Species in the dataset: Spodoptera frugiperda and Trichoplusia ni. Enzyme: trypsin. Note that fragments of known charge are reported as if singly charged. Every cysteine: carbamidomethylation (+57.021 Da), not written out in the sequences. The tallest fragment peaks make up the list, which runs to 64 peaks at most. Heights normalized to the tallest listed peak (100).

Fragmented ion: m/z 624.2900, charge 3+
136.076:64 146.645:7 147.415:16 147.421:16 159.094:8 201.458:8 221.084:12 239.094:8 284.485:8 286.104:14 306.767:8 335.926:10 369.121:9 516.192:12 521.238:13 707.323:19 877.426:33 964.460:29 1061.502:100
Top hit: ETSESLYPSGLWDQMK, very likely, 90%
PTMs: none; Mass error: +1.4 ppm; Matched intensity: 70%; Bond coverage: 5 of 15
Assignments:
136.076 64 Imm-Y
146.645 7 unassigned
147.415 16 unassigned
147.421 16 unassigned
159.094 8 Imm-W
201.458 8 unassigned
221.084 12 unassigned
239.094 8 unassigned
284.485 8 unassigned
286.104 14 unassigned
306.767 8 unassigned
335.926 10 unassigned
369.121 9 unassigned
516.192 12 b5-18
521.238 13 y4
707.323 19 y5
877.426 33 y7
964.460 29 y8
1061.502 100 y9